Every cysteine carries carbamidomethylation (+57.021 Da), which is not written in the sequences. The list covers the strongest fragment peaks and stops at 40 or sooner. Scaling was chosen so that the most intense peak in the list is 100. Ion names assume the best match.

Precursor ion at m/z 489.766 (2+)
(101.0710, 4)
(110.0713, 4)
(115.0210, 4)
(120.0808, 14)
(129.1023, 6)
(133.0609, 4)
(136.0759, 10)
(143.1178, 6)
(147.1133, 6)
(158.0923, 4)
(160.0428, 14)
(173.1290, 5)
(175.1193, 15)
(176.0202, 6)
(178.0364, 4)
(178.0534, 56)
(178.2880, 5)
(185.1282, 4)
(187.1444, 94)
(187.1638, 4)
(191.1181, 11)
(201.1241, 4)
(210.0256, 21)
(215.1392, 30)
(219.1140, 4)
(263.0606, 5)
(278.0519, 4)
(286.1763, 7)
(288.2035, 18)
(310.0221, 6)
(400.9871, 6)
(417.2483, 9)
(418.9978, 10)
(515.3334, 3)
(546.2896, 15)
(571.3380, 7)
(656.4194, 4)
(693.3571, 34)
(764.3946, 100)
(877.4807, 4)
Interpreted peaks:
y1 175.1193
y2 288.2035
y3 417.2483
y4 546.2896
y5 693.3571
y6 764.3946
y7 877.4807
b2 215.1392
b3 286.1763
y1-NH3 158.0923
a2 187.1444
int LA 185.1282
int AF-CO 191.1181
int AF 219.1140
F immonium 120.0808
Likeliest peptide: TLAFEELR
Confidence: near certain, 99%
Mods: none
Formula: C44H71N11O14
Intensity explained: 64%
Bond coverage: 7 of 7
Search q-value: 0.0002
Protein: Eukaryotic translation initiation factor 4 gamma 1 (Eif4g1, Q6NZJ6)
Protein positions: 1437-1444
Protein's organism: Mus musculus
Order not shown by the fragments: none

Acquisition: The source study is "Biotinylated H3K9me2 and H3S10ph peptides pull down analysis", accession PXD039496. The sample was prepared from Mus musculus. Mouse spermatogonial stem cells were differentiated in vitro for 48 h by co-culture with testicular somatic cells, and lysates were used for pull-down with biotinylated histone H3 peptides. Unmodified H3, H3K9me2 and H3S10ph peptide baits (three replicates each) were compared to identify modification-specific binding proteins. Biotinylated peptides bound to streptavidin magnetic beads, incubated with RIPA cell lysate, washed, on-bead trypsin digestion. The digestion used trypsin. MS instrument: Orbitrap Fusion Lumos. Processing: isotope clusters collapsed and converted to charge 1; other peaks left as measured.